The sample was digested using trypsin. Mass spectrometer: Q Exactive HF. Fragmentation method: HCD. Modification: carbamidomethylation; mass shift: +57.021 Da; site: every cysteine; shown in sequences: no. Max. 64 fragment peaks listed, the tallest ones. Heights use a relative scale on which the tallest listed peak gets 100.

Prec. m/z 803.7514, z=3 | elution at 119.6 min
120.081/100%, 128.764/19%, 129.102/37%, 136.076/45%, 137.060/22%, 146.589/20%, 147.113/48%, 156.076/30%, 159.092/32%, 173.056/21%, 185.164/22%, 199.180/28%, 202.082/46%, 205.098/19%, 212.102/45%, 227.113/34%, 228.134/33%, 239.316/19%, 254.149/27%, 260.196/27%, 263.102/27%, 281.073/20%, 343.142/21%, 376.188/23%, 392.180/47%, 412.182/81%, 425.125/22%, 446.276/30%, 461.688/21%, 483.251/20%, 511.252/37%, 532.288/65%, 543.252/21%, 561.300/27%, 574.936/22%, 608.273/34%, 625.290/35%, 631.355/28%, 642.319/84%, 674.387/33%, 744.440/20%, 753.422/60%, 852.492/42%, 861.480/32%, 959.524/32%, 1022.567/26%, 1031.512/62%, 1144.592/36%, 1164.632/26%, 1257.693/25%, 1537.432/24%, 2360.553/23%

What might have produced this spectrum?
1. NSNINVPNAEVLLNNEIDWLK (secure, 99%)

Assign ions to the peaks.
129.102 [y1-H2O]; 147.113 [y1]; 159.092 [immonium W]; 202.082 [b2]; 260.196 [y2]; 412.182 [b4-NH3]; 446.276 [y3]; 511.252 [int. PNAEV]; 543.252 [b5]; 561.300 [y4]; 625.290 [b6-NH3]; 642.319 [b6]; 674.387 [y5]; 1031.512 [y8]; 1144.592 [y9]; 1257.693 [y10]

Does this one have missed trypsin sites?
Missed cleavages: none.